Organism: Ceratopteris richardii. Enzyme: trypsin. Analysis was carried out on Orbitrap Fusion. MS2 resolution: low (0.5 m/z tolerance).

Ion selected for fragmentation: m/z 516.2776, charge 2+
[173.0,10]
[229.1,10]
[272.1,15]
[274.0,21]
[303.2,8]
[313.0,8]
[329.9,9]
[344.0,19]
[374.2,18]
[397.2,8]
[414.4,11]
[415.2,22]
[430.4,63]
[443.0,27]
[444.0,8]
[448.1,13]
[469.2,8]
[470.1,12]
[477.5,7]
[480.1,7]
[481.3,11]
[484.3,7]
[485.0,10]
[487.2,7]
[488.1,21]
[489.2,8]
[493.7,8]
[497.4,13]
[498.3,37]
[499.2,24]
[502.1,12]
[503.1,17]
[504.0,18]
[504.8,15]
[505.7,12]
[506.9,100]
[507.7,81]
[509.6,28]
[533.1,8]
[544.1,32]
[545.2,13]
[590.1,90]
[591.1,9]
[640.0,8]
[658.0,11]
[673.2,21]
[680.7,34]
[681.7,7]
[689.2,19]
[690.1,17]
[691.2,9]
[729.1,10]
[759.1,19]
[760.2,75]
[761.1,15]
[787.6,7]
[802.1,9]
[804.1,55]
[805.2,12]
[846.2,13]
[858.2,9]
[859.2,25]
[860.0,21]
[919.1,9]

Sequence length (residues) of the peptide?
It contains 10 residues.

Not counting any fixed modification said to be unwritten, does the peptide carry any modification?
No modification to report.

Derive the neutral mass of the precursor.
Evaluating 2 × (m/z − 1.00728) gives 1030.541 Da.

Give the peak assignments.
m/z 374.2: y3 +AQR
m/z 487.2: y4 +L
m/z 544.1: y5 +G
m/z 673.2: y6 +E
m/z 760.2: y7 +S
m/z 859.2: y8 +V
m/z 430.4: y8^2
m/z 173.0: b2 +TA
m/z 272.1: b3 +V
m/z 488.1: b5 +SE
m/z 469.2: y4-H2O
m/z 470.1: b5-H2O
m/z 506.9: prec-H2O^2
m/z 489.2: b5 isotope
m/z 761.1: y7 isotope

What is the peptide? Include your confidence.
TAVSEGLAQR
Confidence: 99%

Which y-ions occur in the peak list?
y3, y4, y5, y6, y7 and y8.